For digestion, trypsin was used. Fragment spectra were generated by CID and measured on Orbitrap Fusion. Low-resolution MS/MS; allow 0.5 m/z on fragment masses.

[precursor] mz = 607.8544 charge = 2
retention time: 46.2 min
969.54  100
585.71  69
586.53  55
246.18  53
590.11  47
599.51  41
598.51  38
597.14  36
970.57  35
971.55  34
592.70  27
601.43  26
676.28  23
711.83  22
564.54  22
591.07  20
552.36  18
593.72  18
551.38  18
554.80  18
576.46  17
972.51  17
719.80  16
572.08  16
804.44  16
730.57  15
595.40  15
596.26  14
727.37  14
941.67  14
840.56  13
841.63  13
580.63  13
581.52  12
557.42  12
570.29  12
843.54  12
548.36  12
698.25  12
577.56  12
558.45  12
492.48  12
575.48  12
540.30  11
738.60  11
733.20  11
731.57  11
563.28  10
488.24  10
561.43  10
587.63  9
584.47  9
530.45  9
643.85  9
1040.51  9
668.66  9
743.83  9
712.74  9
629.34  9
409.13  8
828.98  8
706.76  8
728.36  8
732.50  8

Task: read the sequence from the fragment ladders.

Neutral precursor mass: 1213.694 Da, from m/z 607.8544 at charge 2+.

y ions in order from the C-terminus, measured from water plus a proton (19.018):
y2 246.18: +227.16 = a gap that fits A + R, or K/Q + V, or L/I + N (order open)
y4 488.24: +242.06 = a gap that fits E + L/I, or K/Q + N (order open)
y5 601.43: +113.19 = L/I
y6 730.57: +129.14 = E
y7 843.54: +112.97 = L/I
y? 971.55: +128.01 = a gap that fits K/Q, or A + G (order open)
Whole peptide (MH+) minus the last y ion: 243.15 = a gap that fits D + K/Q, or E + N, or G + W, or R + S (order open)

Stepping through the b ions from the N-terminus, beginning from a proton (1.007):
b? 727.37: +726.36 = unidentified residues
b? 840.56: +113.19 = L/I
b? 969.54: +128.98 = E
b? 1040.51: +70.97 = A
The whole peptide (MH+ - H2O) lies 156.18 above the last b ion, matching R

Reading, N- to C-terminus: [gap 243.15][gap 128.01]LELLEAR (unresolved stretches are given as masses). L = Leu or Ile.

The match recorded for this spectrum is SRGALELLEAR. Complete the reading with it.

- SR: calculated 243.133, observed 243.15
- GA: calculated 128.059, observed 128.01
Peptide mass: 1213.678 Da (calculated).

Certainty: 99%
Explained peaks:
246.18,y2
488.24,y4
601.43,y5
730.57,y6
843.54,y7
971.55,y9
564.54,y10++
727.37,b7
840.56,b8
969.54,b9
1040.51,b10
598.51,precursor-H2O++
728.36,b7 iso1
970.57,b9 iso1
972.51,y9 iso1